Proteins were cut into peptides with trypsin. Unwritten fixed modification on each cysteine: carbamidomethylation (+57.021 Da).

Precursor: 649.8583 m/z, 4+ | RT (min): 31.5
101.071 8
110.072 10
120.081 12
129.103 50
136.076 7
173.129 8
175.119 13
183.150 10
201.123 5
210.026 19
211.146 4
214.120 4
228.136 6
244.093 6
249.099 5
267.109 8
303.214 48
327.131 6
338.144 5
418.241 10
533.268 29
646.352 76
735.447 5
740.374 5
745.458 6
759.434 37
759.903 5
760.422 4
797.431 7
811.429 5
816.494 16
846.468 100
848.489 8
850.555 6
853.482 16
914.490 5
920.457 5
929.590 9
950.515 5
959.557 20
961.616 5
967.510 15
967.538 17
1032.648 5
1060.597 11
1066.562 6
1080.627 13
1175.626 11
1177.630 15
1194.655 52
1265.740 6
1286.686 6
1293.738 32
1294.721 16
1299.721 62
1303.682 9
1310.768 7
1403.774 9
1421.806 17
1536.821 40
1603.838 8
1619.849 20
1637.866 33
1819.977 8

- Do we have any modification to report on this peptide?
  No, nothing to report.

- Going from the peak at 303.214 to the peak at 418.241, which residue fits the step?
  The step is 115.027; aspartate (D) has residue mass 115.027 and matches it.

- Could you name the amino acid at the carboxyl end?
  R, that is, arginine.

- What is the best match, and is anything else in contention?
  KVVFLEHNINVQDTLSILDDKR (0.99)

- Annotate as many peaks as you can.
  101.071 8 immonium Q
110.072 10 immonium H
120.081 12 immonium F
129.103 50 n/a
136.076 7 n/a
173.129 8 int(LS-CO)
175.119 13 y1
183.150 10 n/a
201.123 5 int(LS)
210.026 19 n/a
211.146 4 b2-NH3
214.120 4 int(NV)
228.136 6 int(NI)
244.093 6 int(QD)
249.099 5 int(EH-H2O)
267.109 8 int(EH)
303.214 48 y2
327.131 6 n/a
338.144 5 n/a
418.241 10 y3
533.268 29 y4
646.352 76 y5
735.447 5 n/a
740.374 5 n/a
745.458 6 n/a
759.434 37 y6
759.903 5 b13-H2O^2+
760.422 4 n/a
797.431 7 n/a
811.429 5 n/a
816.494 16 n/a
846.468 100 y7
848.489 8 n/a
850.555 6 n/a
853.482 16 n/a
914.490 5 n/a
920.457 5 n/a
929.590 9 n/a
950.515 5 b8-NH3
959.557 20 y8
961.616 5 n/a
967.510 15 n/a
967.538 17 b8
1032.648 5 n/a
1060.597 11 y9
1066.562 6 n/a
1080.627 13 b9
1175.626 11 y10
1177.630 15 b10-NH3
1194.655 52 b10
1265.740 6 a11
1286.686 6 n/a
1293.738 32 b11
1294.721 16 n/a
1299.721 62 n/a
1303.682 9 y11
1310.768 7 n/a
1403.774 9 b12-H2O
1421.806 17 b12
1536.821 40 b13
1603.838 8 n/a
1619.849 20 b14-H2O
1637.866 33 b14
1819.977 8 b16-H2O

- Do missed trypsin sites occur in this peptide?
  2 (after K1 and K21).

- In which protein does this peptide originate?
  CBS domain containing protein (ACA1_232430, L8H104), residues 17 to 38.

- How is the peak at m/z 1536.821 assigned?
  The identity of the m/z 1536.821 peak is b13: the first 13 residues (KVVFLEHNINVQD), charge 1+.

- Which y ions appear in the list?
  y1, y2, y3, y4, y5, y6, y7, y8, y9, y10 and y11.